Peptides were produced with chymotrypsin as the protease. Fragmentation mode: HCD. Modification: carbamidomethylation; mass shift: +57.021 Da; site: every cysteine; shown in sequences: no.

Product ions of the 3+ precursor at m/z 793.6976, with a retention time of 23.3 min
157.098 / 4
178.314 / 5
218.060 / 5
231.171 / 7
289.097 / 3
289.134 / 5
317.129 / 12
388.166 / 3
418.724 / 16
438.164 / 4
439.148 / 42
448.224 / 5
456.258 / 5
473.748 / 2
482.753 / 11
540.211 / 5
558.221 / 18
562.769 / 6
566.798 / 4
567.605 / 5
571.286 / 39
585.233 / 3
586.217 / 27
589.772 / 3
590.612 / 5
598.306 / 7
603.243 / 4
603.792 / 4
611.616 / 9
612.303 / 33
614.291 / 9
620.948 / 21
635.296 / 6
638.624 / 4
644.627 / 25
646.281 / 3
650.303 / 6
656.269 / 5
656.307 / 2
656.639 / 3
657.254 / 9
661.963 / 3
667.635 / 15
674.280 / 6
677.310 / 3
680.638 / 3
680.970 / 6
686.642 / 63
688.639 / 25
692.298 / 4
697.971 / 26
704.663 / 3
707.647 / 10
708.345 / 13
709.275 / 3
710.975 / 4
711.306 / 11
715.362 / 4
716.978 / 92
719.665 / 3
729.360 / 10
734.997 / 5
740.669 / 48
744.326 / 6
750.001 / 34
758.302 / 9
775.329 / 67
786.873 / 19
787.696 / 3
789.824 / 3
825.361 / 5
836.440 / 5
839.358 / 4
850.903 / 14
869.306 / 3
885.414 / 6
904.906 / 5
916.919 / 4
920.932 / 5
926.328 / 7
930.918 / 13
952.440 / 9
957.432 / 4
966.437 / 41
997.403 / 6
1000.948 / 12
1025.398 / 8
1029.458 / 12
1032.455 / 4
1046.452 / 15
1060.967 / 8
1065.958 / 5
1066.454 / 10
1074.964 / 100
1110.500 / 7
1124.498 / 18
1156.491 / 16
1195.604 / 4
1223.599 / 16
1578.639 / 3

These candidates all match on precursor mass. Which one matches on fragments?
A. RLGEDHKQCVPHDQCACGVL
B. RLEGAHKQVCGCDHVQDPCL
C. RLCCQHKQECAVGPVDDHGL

Choose A, RLGEDHKQCVPHDQCACGVL.

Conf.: 99%
Annotated peaks: y2 231.17, int(ACG) 289.10, int(CGV) 317.13, int(QCV) 388.17, b7^2 418.72, y4 448.22, b4 456.26, b8-H2O^2 473.75, b8^2 482.75, b9^2 562.77, b5 571.29, b10-NH3^2 603.79, b10^2 612.30, b6 708.35, int(PHDQCA) 709.28, b12^2 729.36, b13^2 786.87, p-H2O^3 787.70, b7 836.44, b14^2 850.90, y15^2 904.91, b15^2 930.92, b16-H2O^2 957.43, b16^2 966.44, b17^2 1046.45, b18-H2O^2 1065.96, b18-NH3^2 1066.45, b18^2 1074.96, b19^2 1124.50, y10 1156.49, a10 1195.60, b10 1223.60